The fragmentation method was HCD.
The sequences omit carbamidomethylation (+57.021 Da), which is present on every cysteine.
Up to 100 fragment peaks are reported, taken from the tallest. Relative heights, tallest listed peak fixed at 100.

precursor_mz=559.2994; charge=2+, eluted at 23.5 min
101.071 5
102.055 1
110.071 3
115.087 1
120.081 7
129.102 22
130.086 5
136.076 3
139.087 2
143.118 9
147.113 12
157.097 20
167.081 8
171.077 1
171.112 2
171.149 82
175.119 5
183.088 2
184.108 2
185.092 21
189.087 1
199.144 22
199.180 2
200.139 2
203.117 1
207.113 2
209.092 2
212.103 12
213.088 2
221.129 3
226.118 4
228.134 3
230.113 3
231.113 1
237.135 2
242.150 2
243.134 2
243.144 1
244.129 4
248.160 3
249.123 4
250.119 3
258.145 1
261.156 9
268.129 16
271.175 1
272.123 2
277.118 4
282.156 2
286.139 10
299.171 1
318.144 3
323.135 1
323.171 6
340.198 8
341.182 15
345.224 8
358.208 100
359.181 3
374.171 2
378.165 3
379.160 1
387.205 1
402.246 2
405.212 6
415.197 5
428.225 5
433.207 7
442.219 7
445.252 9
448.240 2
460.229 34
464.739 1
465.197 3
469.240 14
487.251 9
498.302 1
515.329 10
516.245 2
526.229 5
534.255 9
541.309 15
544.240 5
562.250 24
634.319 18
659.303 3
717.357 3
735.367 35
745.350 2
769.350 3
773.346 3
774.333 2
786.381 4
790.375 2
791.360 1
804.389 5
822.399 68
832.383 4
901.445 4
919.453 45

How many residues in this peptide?
Residues: 10.

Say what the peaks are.
147.11: y1 +K | 261.16: y2 +N | 358.21: y3 +P | 487.25: y4 +E | 634.32: y5 +F | 735.37: y6 +T | 822.40: y7 +S | 919.45: y8 +P | 460.23: y8++ | 199.14: b2 +VV | 129.10: y1-H2O | 130.09: y1-NH3 | 243.14: y2-H2O | 244.13: y2-NH3 | 340.20: y3-H2O | 341.18: y3-NH3 | 469.24: y4-H2O | 717.36: y6-H2O | 359.18: y6-H2O++ | 804.39: y7-H2O | 901.45: y8-H2O | 171.15: a2 | 157.10: int. PS-CO | 167.08: int. PS-H2O | 171.08: int. ST-H2O | 184.11: int. PN-CO | 185.09: int. PS | 189.09: int. ST | 212.10: int. PN | 221.13: int. TF-CO | 231.11: int. TF-H2O | 249.12: int. TF | 268.13: int. PST-H2O | 277.12: int. FE | 286.14: int. PST | 374.17: int. FEP | 378.17: int. TFE | 433.21: int. PSTF | 465.20: int. STFE | 562.25: int. PSTFE | 659.30: int. PSTFEP | 102.06: imm E | 120.08: imm F

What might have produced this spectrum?
VVPSTFEPNK
P(correct): 0.99

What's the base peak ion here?
The peak at m/z 358.208 belongs to y3, i.e. the last 3 residues (PNK), charge 1+.

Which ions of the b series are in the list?
b2.

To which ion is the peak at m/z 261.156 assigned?
mz=261.156; ion=y2; description=the last 2 residues (NK), charge 1+

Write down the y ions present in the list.
y1, y2, y3, y4, y5, y6, y7 and y8.